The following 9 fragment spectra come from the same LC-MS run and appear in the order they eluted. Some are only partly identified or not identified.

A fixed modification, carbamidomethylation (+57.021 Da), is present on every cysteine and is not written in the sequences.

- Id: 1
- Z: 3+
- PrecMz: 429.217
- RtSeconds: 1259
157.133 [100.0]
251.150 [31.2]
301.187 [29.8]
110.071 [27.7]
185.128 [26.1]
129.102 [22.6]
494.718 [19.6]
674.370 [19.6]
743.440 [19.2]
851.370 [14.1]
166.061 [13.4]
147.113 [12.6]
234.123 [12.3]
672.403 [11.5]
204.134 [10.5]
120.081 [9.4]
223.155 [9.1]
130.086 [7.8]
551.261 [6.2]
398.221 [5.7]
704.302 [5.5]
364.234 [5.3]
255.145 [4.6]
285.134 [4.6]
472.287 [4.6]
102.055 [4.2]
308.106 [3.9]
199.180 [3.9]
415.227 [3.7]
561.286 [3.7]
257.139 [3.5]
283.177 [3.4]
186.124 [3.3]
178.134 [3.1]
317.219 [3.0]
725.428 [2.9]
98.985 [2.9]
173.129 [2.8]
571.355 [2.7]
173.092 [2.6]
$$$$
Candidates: {"ALLHFCENPGK": 0.99}
Formula: C57H88N16O16S; Intensity explained: 77%; Backbone bonds with an ion: 8 of 10
Assigned peaks: 102.055 (imm E), 110.071 (imm H), 120.081 (imm F), 129.102 (y_1-18), 130.086 (y_1-17), 147.113 (y_1), 157.133 (a_2), 185.128 (b_2), 186.124 (y_2-18), 204.134 (y_2), 223.155 (internal LH-28), 251.150 (internal LH), 257.139 (internal HF-28), 283.177 (y_3-18), 285.134 (internal HF), 301.187 (y_3), 308.106 (internal FC), 364.234 (internal LLH), 398.221 (internal LHF), 415.227 (y_4), 494.718 (y_8^2+), 551.261 (y_9^2+), 704.302 (y_6), 851.370 (y_7)

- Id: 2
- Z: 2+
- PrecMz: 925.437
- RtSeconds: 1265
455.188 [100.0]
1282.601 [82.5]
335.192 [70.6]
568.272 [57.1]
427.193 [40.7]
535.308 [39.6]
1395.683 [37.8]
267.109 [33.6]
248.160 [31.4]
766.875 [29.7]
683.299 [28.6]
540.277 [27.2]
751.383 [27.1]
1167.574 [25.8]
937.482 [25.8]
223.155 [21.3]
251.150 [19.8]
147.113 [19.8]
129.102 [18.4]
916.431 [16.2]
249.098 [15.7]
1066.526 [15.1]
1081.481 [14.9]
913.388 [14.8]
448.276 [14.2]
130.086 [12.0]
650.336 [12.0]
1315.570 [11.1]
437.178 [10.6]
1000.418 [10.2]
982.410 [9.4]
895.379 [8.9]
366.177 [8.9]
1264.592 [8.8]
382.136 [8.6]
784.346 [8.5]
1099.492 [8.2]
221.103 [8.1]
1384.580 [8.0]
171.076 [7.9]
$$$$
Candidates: {"TSEHIDTESVTDSISTK": 0.99}
Formula: C75H124N20O34; Intensity explained: 98%; Backbone bonds with an ion: 14 of 16
Assigned peaks: 129.102 (y_1-18), 130.086 (y_1-17), 147.113 (y_1), 171.076 (b_2-18), 223.155 (internal HI-28), 248.160 (y_2), 249.098 (internal EH-18), 251.150 (internal HI), 267.109 (internal EH), 335.192 (y_3), 366.177 (internal HID), 427.193 (a_4), 437.178 (b_4-18), 448.276 (y_4), 455.188 (b_4), 535.308 (y_5), 540.277 (a_5), 568.272 (b_5), 650.336 (y_6), 683.299 (b_6), 751.383 (y_7), 766.875 (y_14^2+), 784.346 (b_7), 895.379 (b_8-18), 913.388 (b_8), 916.431 (p-18^2+), 937.482 (y_9), 982.410 (b_9-18), 1000.418 (b_9), 1066.526 (y_10), 1081.481 (b_10-18), 1099.492 (b_10), 1167.574 (y_11), 1264.592 (y_12-18), 1282.601 (y_12), 1315.570 (b_12), 1384.580 (b_13-18), 1395.683 (y_13)

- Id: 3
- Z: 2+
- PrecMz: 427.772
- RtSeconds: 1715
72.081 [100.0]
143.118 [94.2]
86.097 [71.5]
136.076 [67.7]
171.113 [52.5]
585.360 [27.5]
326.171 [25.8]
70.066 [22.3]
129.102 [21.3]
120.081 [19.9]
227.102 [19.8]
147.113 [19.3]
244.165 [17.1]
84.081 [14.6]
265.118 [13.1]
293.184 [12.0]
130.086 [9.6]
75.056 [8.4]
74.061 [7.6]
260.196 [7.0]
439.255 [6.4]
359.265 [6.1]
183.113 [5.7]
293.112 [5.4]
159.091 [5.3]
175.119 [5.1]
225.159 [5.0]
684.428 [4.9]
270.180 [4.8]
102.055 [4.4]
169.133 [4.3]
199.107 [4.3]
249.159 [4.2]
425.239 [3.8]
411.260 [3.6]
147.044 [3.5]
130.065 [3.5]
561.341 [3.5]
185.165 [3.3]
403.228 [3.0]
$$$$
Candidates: {"GIVPEVIK": 0.99}
Formula: C40H71N9O11; Intensity explained: 74%; Backbone bonds with an ion: 5 of 7
Assigned peaks: 70.066 (imm P), 72.081 (imm V), 84.081 (imm K-17), 86.097 (imm L/I), 102.055 (imm E), 129.102 (y_1-18), 130.086 (y_1-17), 143.118 (a_2), 147.113 (y_1), 171.113 (b_2), 199.107 (internal PE-28), 227.102 (internal PE), 260.196 (y_2), 270.180 (b_3), 293.184 (y_5^2+), 326.171 (internal VPE), 359.265 (y_3), 425.239 (internal VPEV), 439.255 (internal IVPE), 585.360 (y_5), 684.428 (y_6)

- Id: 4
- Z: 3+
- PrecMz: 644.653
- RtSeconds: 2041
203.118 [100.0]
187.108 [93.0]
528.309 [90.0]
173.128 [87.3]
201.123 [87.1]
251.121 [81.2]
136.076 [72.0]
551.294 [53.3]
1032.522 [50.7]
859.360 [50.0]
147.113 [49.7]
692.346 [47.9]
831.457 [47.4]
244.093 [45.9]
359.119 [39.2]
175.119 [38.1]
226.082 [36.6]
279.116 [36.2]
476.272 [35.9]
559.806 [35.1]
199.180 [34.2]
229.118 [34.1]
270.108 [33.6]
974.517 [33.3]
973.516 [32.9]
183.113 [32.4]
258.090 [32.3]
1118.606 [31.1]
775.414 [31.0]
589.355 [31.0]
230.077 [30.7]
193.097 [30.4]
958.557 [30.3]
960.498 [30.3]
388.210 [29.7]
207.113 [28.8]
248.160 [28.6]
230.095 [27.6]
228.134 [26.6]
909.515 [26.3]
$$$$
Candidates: {"M[Oxidation]PQSGQVDLENQLDLTK": 0.90}
Formula: C80H134N22O31S; Intensity explained: 15%; Backbone bonds with an ion: 7 of 16
Assigned peaks: 147.113 (y_1), 248.160 (y_2), 476.272 (y_4), 589.355 (y_5), 831.457 (y_7), 859.360 (b_8), 960.498 (y_8)

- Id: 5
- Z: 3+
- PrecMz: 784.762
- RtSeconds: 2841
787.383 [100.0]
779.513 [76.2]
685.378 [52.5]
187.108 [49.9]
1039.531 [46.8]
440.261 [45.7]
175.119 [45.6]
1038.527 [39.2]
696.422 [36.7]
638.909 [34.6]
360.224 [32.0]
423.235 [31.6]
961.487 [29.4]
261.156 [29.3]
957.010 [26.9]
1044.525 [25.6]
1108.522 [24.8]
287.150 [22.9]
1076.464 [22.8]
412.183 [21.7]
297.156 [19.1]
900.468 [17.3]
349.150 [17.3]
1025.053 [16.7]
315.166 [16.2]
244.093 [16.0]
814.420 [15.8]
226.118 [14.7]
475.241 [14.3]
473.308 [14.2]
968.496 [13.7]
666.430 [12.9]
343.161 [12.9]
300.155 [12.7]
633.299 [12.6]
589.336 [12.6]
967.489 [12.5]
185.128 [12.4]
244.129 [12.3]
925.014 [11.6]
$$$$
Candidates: {"FRAEEQAEDRILDILLPPAR": 0.99}
Formula: C104H170N30O32; Intensity explained: 48%; Backbone bonds with an ion: 10 of 19
Assigned peaks: 175.119 (y_1), 287.150 (b_2-17), 423.235 (y_4-17), 440.261 (y_4), 633.299 (b_5), 638.909 (y_11^2+), 666.430 (y_6), 696.422 (y_12^2+), 779.513 (y_7), 787.383 (b_13^2+), 900.468 (b_15^2+), 925.014 (y_16^2+), 957.010 (b_16^2+), 1025.053 (y_18^2+), 1076.464 (b_9)
Likely also present: SVADGVAEYMAIVNK, 2+, precursor 783.89. Ions: 187.108 (b_2), 261.156 (y_2), 360.224 (y_3), 473.308 (y_4), 967.489 (y_8), 1038.527 (y_9)

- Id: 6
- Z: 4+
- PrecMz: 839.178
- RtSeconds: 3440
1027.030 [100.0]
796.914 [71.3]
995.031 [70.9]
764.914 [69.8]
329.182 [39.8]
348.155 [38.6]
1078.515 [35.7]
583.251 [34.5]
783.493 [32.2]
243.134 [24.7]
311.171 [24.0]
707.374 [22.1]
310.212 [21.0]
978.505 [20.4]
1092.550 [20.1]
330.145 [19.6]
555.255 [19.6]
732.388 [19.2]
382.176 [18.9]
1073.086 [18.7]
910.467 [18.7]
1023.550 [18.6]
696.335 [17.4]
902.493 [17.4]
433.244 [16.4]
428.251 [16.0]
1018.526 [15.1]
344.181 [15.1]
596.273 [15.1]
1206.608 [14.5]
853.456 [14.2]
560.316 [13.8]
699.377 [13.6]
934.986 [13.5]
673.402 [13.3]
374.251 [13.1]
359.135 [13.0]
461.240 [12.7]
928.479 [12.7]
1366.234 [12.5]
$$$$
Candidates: {"ELDGWLLTLEMPSYIPVM[Oxidation]TYSDNKPLRR": 0.90}
Formula: C151H237N37O45S2; Intensity explained: 66%; Backbone bonds with an ion: 9 of 27
Assigned peaks: 243.134 (b_2), 310.212 (internal IPV), 330.145 (internal PSY-18), 344.181 (internal TLE), 348.155 (internal PSY), 359.135 (internal DGW), 461.240 (internal PSYI), 583.251 (b_5-18), 696.335 (b_6-18), 764.914 (y_13-64^2+), 783.493 (y_6), 796.914 (y_13^2+), 853.456 (y_14^2+), 910.467 (b_8-18), 928.479 (b_8), 934.986 (y_15^2+), 978.505 (y_16^2+), 995.031 (y_17-64^2+), 1018.526 (y_17-17^2+), 1023.550 (b_9-18), 1027.030 (y_17^2+), 1092.550 (y_18^2+)

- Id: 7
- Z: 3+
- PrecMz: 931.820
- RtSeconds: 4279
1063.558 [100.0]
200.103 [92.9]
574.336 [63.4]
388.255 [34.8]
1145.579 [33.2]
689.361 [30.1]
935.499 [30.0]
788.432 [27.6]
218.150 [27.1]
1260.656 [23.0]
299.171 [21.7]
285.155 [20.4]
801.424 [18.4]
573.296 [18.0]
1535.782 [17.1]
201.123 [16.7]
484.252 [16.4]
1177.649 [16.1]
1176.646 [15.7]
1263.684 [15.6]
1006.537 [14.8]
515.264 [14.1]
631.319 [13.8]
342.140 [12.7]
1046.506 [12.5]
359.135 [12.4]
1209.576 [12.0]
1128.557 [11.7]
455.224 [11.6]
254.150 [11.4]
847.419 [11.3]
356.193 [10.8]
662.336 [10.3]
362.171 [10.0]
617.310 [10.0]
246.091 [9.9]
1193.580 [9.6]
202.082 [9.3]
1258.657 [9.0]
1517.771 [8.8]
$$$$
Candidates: {"AQVGQFGLMNVIGTNSIGAFVDWGIAK": 0.99}
Formula: C127H197N33O36S; Intensity explained: 83%; Backbone bonds with an ion: 19 of 26
Assigned peaks: 200.103 (b_2), 201.123 (y_2-17), 202.082 (internal NS), 218.150 (y_2), 246.091 (internal MN), 285.155 (internal QVG), 299.171 (b_3), 356.193 (b_4), 359.135 (internal DWG), 362.171 (internal FVD), 388.255 (y_4), 484.252 (b_5), 574.336 (y_5), 631.319 (b_6), 689.361 (y_6), 788.432 (y_7), 801.424 (b_8), 935.499 (y_8), 1006.537 (y_9), 1046.506 (b_10), 1063.558 (y_10), 1128.557 (b_11-17), 1145.579 (b_11), 1176.646 (y_11), 1177.649 (y_11 isotope), 1258.657 (b_12), 1263.684 (y_12), 1517.771 (y_15-18), 1535.782 (y_15)

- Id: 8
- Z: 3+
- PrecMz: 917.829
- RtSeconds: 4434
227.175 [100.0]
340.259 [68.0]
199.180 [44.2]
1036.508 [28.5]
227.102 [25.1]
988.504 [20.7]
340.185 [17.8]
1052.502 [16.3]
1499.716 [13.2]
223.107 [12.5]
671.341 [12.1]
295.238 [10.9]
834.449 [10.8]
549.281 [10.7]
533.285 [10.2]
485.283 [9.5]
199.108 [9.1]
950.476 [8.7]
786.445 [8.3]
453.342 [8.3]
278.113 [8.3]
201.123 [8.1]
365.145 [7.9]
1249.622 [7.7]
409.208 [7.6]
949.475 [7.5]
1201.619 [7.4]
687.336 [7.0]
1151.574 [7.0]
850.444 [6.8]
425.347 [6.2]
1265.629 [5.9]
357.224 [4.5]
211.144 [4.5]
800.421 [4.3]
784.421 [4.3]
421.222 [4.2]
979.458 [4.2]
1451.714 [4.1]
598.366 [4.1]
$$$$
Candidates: {"ILIIPEISM[Oxidation]LISYNVSDSTIQVMR": 0.80, "ILIIPEISMLISYNVSDSTIQVM[Oxidation]R": 0.05}
The site of the modification is ambiguous.
Assigned peaks under the best match: 199.108 (internal PE-28), 199.180 (a_2), 201.123 (internal IS), 211.144 (internal IP), 227.102 (internal PE), 227.175 (b_2), 278.113 (internal YN), 340.185 (internal IPE), 340.259 (b_3), 365.145 (internal SYN), 425.347 (a_4), 453.342 (b_4), 533.285 (y_4), 687.336 (internal PEISM[Oxidation]L), 834.449 (y_7), 949.475 (y_8), 950.476 (y_8 isotope), 1036.508 (y_9), 1249.622 (y_11), 1499.716 (y_13)

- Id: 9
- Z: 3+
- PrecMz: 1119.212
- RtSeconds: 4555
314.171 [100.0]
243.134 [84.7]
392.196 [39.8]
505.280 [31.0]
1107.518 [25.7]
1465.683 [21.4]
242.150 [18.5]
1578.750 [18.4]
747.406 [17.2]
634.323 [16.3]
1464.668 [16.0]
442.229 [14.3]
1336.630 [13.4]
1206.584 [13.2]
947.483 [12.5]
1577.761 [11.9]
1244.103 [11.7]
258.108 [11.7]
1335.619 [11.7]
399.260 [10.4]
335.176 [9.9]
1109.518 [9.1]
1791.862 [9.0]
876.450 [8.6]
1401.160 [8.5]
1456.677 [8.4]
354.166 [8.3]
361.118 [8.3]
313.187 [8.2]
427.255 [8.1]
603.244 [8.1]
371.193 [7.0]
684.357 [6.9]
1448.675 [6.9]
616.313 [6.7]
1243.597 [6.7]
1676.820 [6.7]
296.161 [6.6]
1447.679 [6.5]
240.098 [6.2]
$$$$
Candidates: {"IEALQEWTTENLHNVIEEVCAELEIGMGK": 0.99}
Formula: C145H231N37O50S2; Intensity explained: 90%; Backbone bonds with an ion: 19 of 28
Assigned peaks: 240.098 (internal QE-18), 242.150 (internal LQ), 243.134 (b_2), 258.108 (internal QE), 296.161 (b_3-18), 313.187 (internal ALQ), 314.171 (b_3), 335.176 (y_3), 361.118 (internal CAE), 371.193 (internal LQE), 392.196 (y_4), 399.260 (a_4), 427.255 (b_4), 442.229 (internal EALQ), 505.280 (y_5), 616.313 (y_6-18), 634.323 (y_6), 684.357 (b_6), 747.406 (y_7), 876.450 (y_8), 947.483 (y_9), 1107.518 (y_10), 1206.584 (y_11), 1243.597 (y_22^2+), 1244.103 (y_22^2+ isotope), 1335.619 (y_12), 1336.630 (y_23^2+), 1401.160 (y_24^2+), 1456.677 (y_25-17^2+), 1464.668 (y_13), 1465.683 (y_13 isotope), 1577.761 (y_14), 1676.820 (y_15)

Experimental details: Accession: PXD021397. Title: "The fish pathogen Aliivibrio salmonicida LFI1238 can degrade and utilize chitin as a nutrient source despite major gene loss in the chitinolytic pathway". In terms of species, the sample is from Aliivibrio salmonicida LFI1238. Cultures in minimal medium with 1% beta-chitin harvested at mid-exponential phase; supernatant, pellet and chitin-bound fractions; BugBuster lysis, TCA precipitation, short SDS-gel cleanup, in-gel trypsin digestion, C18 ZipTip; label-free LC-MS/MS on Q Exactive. Experimental condition: strain: LFI1238; medium: minimal medium with 1% beta-chitin as sole carbon source; time: mid-exponential phase. Digestion: trypsin. Fragment spectra were generated by HCD and measured on Q Exactive.